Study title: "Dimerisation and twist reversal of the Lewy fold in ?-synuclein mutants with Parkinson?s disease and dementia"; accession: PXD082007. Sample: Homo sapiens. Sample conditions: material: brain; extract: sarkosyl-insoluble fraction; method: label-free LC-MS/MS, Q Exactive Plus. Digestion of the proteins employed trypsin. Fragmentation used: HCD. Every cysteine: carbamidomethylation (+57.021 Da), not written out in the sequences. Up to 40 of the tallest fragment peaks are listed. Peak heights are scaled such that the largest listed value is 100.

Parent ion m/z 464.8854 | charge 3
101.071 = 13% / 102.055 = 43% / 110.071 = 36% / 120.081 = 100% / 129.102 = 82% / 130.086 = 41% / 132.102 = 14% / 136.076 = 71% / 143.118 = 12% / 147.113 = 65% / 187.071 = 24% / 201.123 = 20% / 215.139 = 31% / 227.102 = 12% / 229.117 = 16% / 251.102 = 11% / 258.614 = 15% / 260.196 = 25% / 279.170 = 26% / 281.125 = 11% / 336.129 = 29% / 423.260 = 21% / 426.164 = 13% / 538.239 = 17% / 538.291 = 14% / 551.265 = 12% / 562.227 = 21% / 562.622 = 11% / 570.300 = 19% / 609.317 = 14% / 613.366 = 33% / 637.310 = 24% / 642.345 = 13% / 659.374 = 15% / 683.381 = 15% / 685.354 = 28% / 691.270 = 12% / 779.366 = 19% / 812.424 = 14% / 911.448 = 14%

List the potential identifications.
QSHEPEFDYLK
P(correct): 0.99

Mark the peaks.
147.113 y1 +K
260.196 y2 +L
423.260 y3 +Y
538.291 y4 +D
685.354 y5 +F
911.448 y7 +PE
129.102 y1-H2O
130.086 y1-NH3
336.129 b3-NH3
562.227 b5-NH3
281.125 b5-H2O++
691.270 b6-NH3
101.071 a1
227.102 int. EP
426.164 int. FDY
102.055 immonium E
110.071 immonium H
120.081 immonium F
136.076 immonium Y

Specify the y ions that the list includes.
y1, y2, y3, y4, y5 and y7.

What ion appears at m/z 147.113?
The peak at m/z 147.113 comes from y1, that is, the last residue (K), charge 1+.

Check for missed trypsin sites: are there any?
Missed sites: 0.